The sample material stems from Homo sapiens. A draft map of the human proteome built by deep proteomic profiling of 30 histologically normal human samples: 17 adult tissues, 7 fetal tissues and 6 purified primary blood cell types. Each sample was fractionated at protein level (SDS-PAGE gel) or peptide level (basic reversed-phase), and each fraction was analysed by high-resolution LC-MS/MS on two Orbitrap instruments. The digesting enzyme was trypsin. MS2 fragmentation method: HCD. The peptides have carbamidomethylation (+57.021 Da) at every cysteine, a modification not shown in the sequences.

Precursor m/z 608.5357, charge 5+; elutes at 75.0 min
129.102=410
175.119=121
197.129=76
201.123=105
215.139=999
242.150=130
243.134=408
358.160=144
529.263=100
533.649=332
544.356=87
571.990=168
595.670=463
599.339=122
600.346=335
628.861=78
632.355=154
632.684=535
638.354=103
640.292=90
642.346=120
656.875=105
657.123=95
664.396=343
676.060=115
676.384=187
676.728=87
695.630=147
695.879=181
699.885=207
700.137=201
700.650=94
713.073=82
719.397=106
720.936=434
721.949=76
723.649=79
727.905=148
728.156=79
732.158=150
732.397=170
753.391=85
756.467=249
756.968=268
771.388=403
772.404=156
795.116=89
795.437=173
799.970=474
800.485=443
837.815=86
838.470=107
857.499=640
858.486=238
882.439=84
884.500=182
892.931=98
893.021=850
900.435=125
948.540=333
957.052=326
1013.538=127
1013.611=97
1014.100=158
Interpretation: LEGDLKDLELQADSAIKGREEAIKQLR
Est. probability: 99%
Could also be: none
Molecular formula: C130H224N38O45
Mass error: +0.4 ppm
Explained intensity: 35%
Bond coverage: 11 of 26
Precursor neutral mass: 3037.642 Da
Explained peaks: a2+ (215.139), y14++ (799.970), y16+++ (595.670), y12++ (720.936), b2+ (243.134), b7+ (771.388), y11++ (664.396), y10++ (600.346), y14+++ (533.649), y15+++ (571.990), DLE internal (358.160), LQ internal (242.150), y1+ (175.119), y17+++ (638.354), y4+ (544.356)